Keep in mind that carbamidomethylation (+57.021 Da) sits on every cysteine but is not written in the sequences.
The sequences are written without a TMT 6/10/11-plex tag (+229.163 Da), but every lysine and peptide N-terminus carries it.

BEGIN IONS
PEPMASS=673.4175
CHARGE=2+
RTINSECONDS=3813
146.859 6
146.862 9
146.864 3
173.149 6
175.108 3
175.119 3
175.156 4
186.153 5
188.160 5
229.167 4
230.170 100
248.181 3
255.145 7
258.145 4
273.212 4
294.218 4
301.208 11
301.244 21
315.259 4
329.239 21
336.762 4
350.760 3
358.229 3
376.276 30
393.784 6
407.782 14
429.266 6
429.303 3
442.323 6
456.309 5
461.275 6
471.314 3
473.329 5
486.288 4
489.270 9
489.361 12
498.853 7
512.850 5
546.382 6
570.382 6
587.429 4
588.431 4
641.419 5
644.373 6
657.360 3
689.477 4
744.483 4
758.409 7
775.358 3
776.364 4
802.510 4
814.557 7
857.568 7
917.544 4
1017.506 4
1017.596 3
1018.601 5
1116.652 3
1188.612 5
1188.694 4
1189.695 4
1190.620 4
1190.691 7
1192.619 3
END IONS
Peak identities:
* 376.276 = y1+
* 489.361 = y2+
* 588.431 = y3+
* 689.477 = y4+
* 857.568 = y6+
* 1017.596 = y7+
* 329.239 = b1+
* 489.270 = b2+
* 657.360 = b4+
* 758.409 = b5+
* 301.244 = a1+
* 461.275 = a2+
* 230.170 = cleaved tag
Assignment: VCPATVIK [99%]
PTMs: only the fixed ones
Molecular formula: C55[13C]8H110N12[15N]2O15S
Calculated monoisotopic mass: 1344.8205 Da
Mass error: -0.0 ppm
Bonds covered: 6 of 7
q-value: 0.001
Protein's organism: Homo sapiens
Measured neutral mass: 1344.820 Da
Order taken from the database: P3-A4

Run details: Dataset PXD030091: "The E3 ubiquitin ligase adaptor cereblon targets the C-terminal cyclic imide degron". The study covers Homo sapiens and Bos taurus. Conditions of this sample: strain: HEK293T; material: cells. The protease used was trypsin. MS instrument: Orbitrap Fusion Lumos | fragmentation: HCD.